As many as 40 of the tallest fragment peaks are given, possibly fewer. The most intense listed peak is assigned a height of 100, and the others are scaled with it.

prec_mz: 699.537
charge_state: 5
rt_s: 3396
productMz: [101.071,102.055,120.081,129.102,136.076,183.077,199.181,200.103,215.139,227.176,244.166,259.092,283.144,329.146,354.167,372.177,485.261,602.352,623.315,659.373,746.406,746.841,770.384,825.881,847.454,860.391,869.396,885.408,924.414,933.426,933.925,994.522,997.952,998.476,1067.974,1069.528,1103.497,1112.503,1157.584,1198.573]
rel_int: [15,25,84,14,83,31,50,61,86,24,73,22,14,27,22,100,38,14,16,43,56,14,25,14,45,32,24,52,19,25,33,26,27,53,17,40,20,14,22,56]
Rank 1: LLNEASTTHHC[+57.0215]VETGSQEASAIYFTSGTSGLPK 90%
Monoisotopic mass: 3492.6467 Da
Share of listed intensity explained: 56%
Cleavages seen: 14 of 32
Order not shown by the fragments: N3-E13, T14-G15, A19-A21, T28-L31, P32-K33
Peak annotations:
101.071,immonium Q
102.055,immonium E
120.081,immonium F
129.102,y1-H2O
136.076,immonium Y
199.181,a2
227.176,b2
244.166,y2
602.352,y6
659.373,y7
746.406,y8
746.841,b13^2+
825.881,b15^2+
847.454,y9
860.391,b16-H2O^2+
869.396,b16^2+
924.414,b17-H2O^2+
933.426,b17^2+
933.925,b17^2+ M+1
994.522,y10
997.952,b18^2+
1067.974,b20-H2O^2+
1103.497,b21-H2O^2+
1112.503,b21^2+
1157.584,y11
Likely interfering peptide: AQEALDFYGEVR (2+), giving b2 200.103, b3 329.146, y5 623.315, y6 770.384, y7 885.408, y9 1069.528, y10 1198.573

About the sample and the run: Origin (species): Homo sapiens. Enzyme: trypsin. MS/MS fragmentation: HCD.